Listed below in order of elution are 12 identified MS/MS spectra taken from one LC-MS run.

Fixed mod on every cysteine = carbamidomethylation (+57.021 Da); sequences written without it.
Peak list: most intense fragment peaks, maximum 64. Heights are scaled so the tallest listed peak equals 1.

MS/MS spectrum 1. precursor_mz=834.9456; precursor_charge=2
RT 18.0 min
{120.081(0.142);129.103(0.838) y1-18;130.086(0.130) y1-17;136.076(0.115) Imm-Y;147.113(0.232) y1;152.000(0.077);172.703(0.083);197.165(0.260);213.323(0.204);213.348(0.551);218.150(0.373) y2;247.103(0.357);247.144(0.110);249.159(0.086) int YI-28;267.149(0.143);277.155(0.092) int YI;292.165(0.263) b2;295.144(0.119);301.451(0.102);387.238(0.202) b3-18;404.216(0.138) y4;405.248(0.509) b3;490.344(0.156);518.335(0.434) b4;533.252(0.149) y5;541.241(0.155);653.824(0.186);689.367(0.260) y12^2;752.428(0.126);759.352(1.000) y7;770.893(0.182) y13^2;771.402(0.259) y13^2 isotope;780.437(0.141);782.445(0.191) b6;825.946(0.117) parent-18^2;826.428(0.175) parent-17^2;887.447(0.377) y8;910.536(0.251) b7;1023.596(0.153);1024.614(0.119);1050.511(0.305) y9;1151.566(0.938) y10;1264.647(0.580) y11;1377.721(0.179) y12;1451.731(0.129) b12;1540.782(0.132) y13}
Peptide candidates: {"KYIITYKPEEGEAK": "almost certain, 99%"}
Modified residues: none; Residues whose order the peaks leave open: P8-E9, G11-E12

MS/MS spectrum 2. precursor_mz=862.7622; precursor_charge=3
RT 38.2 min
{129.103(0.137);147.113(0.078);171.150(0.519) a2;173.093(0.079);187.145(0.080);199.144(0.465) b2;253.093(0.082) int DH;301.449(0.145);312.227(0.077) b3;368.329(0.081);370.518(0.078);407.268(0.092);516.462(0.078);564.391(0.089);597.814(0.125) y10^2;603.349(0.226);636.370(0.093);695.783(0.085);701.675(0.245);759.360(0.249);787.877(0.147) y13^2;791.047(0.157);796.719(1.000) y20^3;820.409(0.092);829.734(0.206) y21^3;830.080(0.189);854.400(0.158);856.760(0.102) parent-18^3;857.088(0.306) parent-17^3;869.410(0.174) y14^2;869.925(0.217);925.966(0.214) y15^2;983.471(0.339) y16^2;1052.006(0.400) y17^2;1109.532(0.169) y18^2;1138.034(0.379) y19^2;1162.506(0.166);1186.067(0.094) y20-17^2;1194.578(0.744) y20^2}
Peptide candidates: {"VVLGDHDIYNHEGREQYISVSR": "highly likely, 90%"}
Modified residues: none; Residues whose order the peaks leave open: N10-E12, G13-R22

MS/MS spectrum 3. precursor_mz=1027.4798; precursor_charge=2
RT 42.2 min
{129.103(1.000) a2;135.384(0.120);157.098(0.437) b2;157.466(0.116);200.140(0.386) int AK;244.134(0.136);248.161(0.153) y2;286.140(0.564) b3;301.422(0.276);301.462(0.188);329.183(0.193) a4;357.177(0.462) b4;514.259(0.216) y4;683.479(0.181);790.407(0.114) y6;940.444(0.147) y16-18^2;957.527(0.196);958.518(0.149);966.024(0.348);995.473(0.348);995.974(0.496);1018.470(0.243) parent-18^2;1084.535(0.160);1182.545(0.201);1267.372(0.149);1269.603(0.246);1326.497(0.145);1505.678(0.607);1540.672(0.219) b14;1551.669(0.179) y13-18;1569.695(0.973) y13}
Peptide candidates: {"GVEAKPGM[Oxidation]SFEDYIHETK": "highly likely, 90%"}
Modified residues: oxidation on M8; Residues whose order the peaks leave open: G1-V2, P6-D12, Y13-I14, H15-E16, T17-K18

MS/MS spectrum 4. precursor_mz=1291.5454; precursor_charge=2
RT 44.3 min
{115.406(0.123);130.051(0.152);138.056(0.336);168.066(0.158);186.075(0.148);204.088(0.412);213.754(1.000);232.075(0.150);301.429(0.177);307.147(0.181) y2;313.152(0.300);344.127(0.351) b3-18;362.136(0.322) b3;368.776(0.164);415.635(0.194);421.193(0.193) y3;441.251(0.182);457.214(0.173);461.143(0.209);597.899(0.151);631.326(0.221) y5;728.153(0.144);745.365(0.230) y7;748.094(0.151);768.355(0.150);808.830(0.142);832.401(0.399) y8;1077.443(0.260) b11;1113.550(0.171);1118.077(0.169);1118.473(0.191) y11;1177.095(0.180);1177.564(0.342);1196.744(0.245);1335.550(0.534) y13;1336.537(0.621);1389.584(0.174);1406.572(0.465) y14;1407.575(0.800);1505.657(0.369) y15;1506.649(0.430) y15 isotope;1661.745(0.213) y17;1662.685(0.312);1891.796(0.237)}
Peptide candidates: {"ETMVCAGGDGVVAGCNGDSGGPLNCK": "highly likely, 90%"}
Modified residues: only the fixed ones; Residues whose order the peaks leave open: E1-M3, V4-D9, G10-V11, G14-C15, N16-D18, P22-L23, C25-K26

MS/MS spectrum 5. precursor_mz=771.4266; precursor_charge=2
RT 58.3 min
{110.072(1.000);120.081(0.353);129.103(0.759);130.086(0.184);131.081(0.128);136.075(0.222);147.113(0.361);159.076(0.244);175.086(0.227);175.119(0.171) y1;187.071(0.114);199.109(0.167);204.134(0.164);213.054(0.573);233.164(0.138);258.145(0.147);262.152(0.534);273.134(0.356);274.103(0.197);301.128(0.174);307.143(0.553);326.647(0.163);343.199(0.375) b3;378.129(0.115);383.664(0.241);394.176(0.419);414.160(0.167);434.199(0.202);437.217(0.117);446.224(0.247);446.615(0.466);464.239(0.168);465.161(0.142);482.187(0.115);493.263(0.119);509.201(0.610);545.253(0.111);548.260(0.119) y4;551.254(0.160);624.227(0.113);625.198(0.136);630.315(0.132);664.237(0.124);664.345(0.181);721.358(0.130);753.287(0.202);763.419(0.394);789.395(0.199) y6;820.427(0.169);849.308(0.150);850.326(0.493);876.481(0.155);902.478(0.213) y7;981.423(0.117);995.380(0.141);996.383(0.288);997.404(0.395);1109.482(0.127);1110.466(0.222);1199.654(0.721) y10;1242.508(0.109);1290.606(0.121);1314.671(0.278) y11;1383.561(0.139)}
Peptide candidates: {"KVDPSLLQIMNQR": "highly likely, 90%"}
Modified residues: none; Residues whose order the peaks leave open: K1-V2, P4-L6, Q8-I9, M10-Q12

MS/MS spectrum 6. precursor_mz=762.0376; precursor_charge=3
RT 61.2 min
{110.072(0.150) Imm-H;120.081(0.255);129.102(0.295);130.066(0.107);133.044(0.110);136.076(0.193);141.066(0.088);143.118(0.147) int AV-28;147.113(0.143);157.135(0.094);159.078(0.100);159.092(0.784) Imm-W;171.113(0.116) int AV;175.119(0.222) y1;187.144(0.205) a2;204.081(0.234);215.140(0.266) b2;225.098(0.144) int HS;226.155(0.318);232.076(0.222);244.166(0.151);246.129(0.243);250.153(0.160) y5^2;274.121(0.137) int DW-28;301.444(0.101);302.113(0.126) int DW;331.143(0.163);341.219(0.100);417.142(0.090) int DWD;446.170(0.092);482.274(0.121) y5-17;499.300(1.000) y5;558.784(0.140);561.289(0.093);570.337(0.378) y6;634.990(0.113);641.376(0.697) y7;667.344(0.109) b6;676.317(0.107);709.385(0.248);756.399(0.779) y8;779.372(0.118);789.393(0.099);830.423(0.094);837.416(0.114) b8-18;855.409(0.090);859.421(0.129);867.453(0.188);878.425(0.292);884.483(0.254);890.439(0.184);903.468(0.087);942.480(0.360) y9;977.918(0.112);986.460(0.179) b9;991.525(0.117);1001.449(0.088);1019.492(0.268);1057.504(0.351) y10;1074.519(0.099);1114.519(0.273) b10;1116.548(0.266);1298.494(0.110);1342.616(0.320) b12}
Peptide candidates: {"ITDVTHSTMQLDWDAAPGAVR": "almost certain, 99%"}
Modified residues: none; Residues whose order the peaks leave open: I1-T2, D3-H6, S7-M9, P17-V20

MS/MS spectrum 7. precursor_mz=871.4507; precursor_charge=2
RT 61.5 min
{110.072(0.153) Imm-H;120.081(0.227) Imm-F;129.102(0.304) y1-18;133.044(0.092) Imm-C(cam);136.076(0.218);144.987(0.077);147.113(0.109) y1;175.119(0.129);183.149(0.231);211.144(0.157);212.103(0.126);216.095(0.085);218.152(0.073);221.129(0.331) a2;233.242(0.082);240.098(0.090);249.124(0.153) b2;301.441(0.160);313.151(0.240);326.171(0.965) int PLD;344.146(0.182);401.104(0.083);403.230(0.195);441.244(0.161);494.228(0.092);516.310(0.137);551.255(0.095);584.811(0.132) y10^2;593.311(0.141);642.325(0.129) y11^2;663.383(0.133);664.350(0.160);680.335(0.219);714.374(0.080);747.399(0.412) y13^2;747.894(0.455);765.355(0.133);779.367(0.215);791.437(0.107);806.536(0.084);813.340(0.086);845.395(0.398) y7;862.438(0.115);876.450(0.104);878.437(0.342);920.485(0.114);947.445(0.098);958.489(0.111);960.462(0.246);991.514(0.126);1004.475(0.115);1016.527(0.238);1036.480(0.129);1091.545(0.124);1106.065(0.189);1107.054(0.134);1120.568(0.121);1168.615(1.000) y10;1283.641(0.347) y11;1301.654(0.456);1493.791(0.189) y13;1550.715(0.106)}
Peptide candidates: {"TFPLDPLISQSCHVK": "highly likely, 90%"}
Modified residues: only the fixed ones; Residues whose order the peaks leave open: T1-F2, P3-L4, P6-I8, S9-V14

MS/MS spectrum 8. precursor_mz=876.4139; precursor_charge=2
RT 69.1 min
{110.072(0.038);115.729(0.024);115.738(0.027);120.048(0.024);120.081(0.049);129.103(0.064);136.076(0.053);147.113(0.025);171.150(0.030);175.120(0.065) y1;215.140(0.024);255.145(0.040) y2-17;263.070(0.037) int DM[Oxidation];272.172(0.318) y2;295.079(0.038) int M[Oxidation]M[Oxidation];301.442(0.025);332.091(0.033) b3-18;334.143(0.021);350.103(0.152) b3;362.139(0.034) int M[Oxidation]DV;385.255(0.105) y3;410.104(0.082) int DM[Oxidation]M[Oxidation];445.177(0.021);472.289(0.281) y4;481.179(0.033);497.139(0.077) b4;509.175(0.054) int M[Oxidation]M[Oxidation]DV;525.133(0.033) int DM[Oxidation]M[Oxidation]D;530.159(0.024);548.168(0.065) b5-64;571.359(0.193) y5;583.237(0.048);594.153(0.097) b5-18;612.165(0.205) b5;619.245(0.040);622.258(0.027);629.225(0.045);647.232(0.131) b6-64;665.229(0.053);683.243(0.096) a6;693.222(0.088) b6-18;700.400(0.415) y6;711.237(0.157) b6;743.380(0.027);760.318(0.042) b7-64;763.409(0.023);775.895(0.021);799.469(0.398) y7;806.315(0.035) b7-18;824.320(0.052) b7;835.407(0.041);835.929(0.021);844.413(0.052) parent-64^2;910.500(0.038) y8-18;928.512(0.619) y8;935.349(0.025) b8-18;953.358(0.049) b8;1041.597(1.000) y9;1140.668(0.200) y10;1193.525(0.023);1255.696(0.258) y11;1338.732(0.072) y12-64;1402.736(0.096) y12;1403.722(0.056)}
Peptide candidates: {"SDM[Oxidation]M[Oxidation]DVLEVEVSLPR": "almost certain, 99%"}
Modified residues: oxidation on M3 and oxidation on M4; Residues whose order the peaks leave open: S1-M3

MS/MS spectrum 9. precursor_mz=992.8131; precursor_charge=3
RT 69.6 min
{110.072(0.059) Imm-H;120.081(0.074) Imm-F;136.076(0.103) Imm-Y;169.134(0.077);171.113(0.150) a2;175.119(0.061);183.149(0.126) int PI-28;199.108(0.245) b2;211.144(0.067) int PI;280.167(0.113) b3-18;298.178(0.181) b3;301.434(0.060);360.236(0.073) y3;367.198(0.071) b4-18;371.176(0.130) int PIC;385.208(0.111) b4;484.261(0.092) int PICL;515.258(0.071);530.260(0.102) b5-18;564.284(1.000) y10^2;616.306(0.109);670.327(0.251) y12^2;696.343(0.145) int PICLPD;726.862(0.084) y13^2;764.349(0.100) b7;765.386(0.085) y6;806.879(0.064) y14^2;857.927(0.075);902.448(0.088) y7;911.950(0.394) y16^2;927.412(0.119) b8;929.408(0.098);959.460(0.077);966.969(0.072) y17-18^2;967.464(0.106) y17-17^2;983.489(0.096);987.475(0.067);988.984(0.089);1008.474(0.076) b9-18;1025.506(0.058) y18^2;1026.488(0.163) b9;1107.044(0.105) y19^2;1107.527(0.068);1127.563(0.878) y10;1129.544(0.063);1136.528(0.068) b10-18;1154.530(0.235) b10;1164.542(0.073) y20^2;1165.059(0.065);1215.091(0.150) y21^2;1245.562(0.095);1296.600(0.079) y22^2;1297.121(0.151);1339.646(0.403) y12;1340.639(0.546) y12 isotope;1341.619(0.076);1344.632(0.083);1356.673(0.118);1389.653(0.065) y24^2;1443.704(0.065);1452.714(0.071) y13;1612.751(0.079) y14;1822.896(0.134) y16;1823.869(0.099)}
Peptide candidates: {"TPVSYTDYVQPICLPDPGAHFEEGRK": "almost certain, 99%"}
Modified residues: only the fixed ones; Residues whose order the peaks leave open: T1-P2, P11-I12, P15-D16, P17-A19, F21-E23, G24-K26

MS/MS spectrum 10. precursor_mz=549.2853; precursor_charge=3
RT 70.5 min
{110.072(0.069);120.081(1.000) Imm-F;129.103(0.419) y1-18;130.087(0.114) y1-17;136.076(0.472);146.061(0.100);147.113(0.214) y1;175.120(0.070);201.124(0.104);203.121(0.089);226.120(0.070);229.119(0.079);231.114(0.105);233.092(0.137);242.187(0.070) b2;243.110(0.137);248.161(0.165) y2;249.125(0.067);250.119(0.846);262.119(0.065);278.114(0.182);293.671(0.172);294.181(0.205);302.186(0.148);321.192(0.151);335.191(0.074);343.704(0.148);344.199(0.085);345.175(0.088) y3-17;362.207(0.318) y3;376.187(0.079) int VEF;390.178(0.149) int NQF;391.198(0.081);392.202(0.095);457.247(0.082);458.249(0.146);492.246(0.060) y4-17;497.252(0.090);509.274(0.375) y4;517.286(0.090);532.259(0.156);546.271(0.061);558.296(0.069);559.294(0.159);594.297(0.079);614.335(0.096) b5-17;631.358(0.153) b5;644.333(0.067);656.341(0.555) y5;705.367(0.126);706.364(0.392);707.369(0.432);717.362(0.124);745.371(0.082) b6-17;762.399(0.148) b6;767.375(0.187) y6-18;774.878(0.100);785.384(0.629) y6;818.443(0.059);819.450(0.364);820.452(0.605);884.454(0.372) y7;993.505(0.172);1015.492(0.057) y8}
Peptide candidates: {"LKNQFMVEFFNTK": "almost certain, 99%"}
Modified residues: none; Residues whose order the peaks leave open: L1-K2, N3-F5
Probably mixed in: NYLFTYFK [z=2] - b2 278.114, y2 294.181, b3 391.198, y3 457.247, y4 558.296, y5 705.367, y6 818.443

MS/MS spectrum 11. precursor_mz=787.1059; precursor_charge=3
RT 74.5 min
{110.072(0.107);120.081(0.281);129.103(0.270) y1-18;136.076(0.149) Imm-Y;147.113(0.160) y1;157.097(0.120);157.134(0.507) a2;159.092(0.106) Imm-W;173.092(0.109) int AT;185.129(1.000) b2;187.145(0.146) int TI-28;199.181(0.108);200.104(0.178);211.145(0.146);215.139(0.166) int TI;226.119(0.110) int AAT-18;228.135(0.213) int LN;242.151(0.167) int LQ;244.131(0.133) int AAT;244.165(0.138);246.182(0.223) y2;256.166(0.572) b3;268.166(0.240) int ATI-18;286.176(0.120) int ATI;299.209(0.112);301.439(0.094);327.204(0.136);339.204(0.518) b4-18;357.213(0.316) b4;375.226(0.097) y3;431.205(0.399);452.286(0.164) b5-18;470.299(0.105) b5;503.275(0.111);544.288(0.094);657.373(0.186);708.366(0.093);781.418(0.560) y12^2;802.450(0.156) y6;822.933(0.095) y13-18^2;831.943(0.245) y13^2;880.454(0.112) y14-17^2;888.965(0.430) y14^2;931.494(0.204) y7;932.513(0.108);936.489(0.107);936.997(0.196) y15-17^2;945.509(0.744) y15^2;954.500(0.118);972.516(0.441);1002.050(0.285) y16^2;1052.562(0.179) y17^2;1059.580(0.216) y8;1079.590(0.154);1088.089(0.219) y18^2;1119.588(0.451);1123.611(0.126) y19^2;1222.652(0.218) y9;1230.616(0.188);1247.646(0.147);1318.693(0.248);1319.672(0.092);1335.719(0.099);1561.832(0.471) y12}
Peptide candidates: {"IAATILNTPELYKEWLQEVK": "almost certain, 99%"}
Modified residues: none; Residues whose order the peaks leave open: P9-L11, W15-Q17

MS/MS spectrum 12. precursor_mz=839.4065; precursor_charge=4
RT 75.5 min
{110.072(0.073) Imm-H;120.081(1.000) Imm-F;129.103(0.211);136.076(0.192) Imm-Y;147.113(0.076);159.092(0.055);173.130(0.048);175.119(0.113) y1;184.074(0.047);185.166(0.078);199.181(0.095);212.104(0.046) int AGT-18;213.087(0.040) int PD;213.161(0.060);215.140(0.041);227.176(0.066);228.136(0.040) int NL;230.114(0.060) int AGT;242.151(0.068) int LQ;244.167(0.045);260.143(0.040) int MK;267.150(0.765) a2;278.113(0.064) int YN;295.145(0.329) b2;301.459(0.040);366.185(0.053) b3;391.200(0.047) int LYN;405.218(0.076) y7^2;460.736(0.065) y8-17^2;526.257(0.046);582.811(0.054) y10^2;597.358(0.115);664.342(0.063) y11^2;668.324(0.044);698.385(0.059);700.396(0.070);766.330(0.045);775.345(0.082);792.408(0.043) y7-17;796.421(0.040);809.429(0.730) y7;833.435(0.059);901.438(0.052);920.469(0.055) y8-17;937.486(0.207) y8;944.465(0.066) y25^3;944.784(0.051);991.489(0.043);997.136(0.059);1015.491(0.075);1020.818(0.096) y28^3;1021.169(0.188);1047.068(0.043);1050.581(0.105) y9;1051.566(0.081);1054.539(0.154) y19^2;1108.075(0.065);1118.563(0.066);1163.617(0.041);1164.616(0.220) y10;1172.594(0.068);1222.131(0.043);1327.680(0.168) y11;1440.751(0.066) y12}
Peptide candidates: {"FFAGTMSMDMKPDVVDAALYNLQPDHSVVR": "highly likely, 90%"}
Modified residues: none; Residues whose order the peaks leave open: G4-T5, M6-K11, P12-A18, P24-V29

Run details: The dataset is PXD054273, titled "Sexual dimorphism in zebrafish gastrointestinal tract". In terms of species, the sample is from Danio rerio. Label-free proteomics of the zebrafish gastrointestinal tract to identify proteins underlying sexual dimorphism in digestion, absorption and drug metabolism. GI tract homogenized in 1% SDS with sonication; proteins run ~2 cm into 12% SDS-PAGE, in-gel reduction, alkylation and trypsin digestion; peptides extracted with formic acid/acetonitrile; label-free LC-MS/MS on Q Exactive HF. Digested with trypsin. Tandem mass spectra were obtained on Q Exactive HF by means of HCD fragmentation.